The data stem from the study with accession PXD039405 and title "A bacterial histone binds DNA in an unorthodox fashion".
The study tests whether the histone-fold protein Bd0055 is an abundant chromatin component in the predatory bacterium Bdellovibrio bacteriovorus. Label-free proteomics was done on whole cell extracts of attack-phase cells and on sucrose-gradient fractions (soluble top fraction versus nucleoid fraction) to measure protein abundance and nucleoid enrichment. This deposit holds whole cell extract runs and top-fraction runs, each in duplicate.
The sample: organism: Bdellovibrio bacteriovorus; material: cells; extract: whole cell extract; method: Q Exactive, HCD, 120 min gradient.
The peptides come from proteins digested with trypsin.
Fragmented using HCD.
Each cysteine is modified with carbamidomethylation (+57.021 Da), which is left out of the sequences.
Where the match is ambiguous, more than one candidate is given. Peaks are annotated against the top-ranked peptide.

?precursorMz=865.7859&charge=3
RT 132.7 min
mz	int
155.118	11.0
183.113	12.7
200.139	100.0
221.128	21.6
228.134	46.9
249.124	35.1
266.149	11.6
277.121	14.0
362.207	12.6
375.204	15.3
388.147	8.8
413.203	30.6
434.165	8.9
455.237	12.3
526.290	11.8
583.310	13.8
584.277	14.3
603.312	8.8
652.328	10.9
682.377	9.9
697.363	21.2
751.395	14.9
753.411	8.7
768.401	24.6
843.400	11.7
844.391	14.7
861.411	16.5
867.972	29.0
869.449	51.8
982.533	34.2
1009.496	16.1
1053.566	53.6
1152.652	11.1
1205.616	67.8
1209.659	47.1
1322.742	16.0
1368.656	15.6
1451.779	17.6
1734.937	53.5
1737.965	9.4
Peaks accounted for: 455.237 y4 | 584.277 y5 +E | 697.363 y6 +I | 768.401 y7 +A | 869.449 y8 +T | 982.533 y9 +L | 1053.566 y10 +A | 1209.659 y12 +GV | 1322.742 y13 +L | 1451.779 y14 +E | 1734.937 y17 +PSV | 867.972 y17^2 | 228.134 b2 +NI | 375.204 b3 +F | 861.411 b8 | 843.400 b8-H2O | 844.391 b8-NH3 | 200.139 a2 | 388.147 int NGDT | 413.203 int DTVP | 434.165 int FNGD | 526.290 int PSVEL | 583.310 int PSVELG
Sequences that fit: {"NIFNGDTVPSVELGVALTAIENGHK": "99%"}
Modifications: none | Calculated monoisotopic mass: 2594.3340 Da | Precursor error: +0.7 ppm | Share of listed intensity explained: 69% | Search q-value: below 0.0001 | Species: Bdellovibrio bacteriovorus | Neutral mass: 2594.336 Da | Residues whose order the peaks leave open: N1-I2, N4-V8, P9-V11, G14-V15, N22-K25